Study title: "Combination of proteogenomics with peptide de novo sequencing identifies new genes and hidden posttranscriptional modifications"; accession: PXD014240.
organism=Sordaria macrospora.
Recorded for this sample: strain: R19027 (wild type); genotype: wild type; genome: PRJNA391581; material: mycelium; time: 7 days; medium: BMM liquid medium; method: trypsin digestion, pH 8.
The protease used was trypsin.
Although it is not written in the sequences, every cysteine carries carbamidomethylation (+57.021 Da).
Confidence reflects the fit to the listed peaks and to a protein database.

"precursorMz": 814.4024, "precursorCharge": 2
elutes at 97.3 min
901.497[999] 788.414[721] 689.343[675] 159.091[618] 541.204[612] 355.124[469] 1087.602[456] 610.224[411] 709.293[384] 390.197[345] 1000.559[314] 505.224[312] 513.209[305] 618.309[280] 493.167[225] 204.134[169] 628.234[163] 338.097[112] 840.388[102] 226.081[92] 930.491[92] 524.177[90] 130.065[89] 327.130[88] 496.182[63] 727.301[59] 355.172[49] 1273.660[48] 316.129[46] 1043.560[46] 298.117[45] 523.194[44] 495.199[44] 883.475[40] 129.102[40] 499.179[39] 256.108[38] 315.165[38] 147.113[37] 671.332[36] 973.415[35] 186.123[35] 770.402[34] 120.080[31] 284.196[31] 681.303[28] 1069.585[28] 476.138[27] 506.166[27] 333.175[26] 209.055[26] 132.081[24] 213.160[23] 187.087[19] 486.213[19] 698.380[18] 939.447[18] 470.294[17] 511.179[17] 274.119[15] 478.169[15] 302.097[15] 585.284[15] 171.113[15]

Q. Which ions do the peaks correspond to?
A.
| m/z | ion |
|---|---|
| 147.11 | y1 +K |
| 204.13 | y2 +G |
| 333.18 | y3 +E |
| 390.20 | y4 +G |
| 505.22 | y5 +D |
| 618.31 | y6 +L |
| 689.34 | y7 +A |
| 788.41 | y8 +V |
| 901.50 | y9 +I |
| 1000.56 | y10 +V |
| 1087.60 | y11 +S |
| 226.08 | b2 +(pyro)-QN |
| 355.12 | b3 +E |
| 541.20 | b4 +W |
| 628.23 | b5 +S |
| 727.30 | b6 +V |
| 840.39 | b7 +I |
| 939.45 | b8 +V |
| 129.10 | y1-H2O |
| 186.12 | y2-H2O |
| 315.17 | y3-H2O |
| 671.33 | y7-H2O |
| 770.40 | y8-H2O |
| 1069.59 | y11-H2O |
| 209.06 | b2-NH3 |
| 338.10 | b3-NH3 |
| 523.19 | b4-H2O |
| 524.18 | b4-NH3 |
| 610.22 | b5-H2O |
| 709.29 | b6-H2O |
| 327.13 | a3 |
| 513.21 | a4 |
| 171.11 | internal VA |
| 213.16 | internal VI |
| 256.11 | internal WS-H2O |
| 274.12 | internal WS |
| 284.20 | internal IVA |
| 298.12 | internal EW-H2O |
| 302.10 | internal DGE |
| 316.13 | internal EW |
| 159.09 | immonium W |

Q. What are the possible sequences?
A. (pyro)-QNEWSVIVALDGEGK (near certain)

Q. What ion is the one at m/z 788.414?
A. At m/z 788.414 the ion is y8, which denotes the last 8 residues (VALDGEGK), charge 1+.

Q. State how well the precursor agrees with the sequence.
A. With a calculated m/z of 814.4018, the error comes to +0.8 ppm.